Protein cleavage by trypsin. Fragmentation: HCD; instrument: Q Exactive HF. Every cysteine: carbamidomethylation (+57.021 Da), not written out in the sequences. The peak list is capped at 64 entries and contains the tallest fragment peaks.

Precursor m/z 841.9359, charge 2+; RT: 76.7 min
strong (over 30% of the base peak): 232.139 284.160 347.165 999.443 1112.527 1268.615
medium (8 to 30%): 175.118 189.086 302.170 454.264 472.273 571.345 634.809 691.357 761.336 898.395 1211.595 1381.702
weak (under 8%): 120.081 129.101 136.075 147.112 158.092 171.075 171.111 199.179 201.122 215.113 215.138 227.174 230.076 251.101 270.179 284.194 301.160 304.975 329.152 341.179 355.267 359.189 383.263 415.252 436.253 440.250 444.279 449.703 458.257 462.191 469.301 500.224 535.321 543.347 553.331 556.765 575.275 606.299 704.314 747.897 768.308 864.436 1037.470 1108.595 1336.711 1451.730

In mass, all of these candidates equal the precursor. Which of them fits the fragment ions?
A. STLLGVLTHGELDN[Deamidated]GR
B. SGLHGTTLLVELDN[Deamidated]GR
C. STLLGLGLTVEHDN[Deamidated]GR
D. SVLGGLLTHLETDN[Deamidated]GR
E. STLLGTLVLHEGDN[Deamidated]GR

A, i.e. STLLGVLTHGELDN[Deamidated]GR. Matches among the b and y ions: 28 for A, 9 for B, 17 for C, 6 for D and 19 for E.

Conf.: 99%
Explained peaks:
- 232.14: y2
- 284.16: b3-H2O
- 347.17: y3
- 1268.62: y12
- 1112.53: y10
- 999.44: y9
- 898.40: y8
- 761.34: y7
- 302.17: b3
- 189.09: b2
- 472.27: b5
- 1211.60: y11
- 454.26: b5-H2O
- 1381.70: y13
- 175.12: y1
- 634.81: y12^2
- 571.35: b6
- 691.36: y13^2
- 171.08: b2-H2O
- 575.28: y5
- 449.70: y8^2
- 270.18: internal LGV
- 556.77: y10^2
- 1336.71: b13
- 553.33: b6-H2O
- 500.22: y9^2
- 1451.73: b14
- 284.19: internal LLG
- 215.14: internal TL
- 543.35: a6
- 199.18: internal LL-CO
- 415.25: b4
- 704.31: y6
- 383.26: internal LLGV
- 444.28: a5
- 158.09: y1-NH3
- 606.30: y11^2
- 747.90: y14^2
- 462.19: y4
- 227.17: internal LL
- 1108.60: b11
- 215.11: y2-NH3
- 171.11: internal LG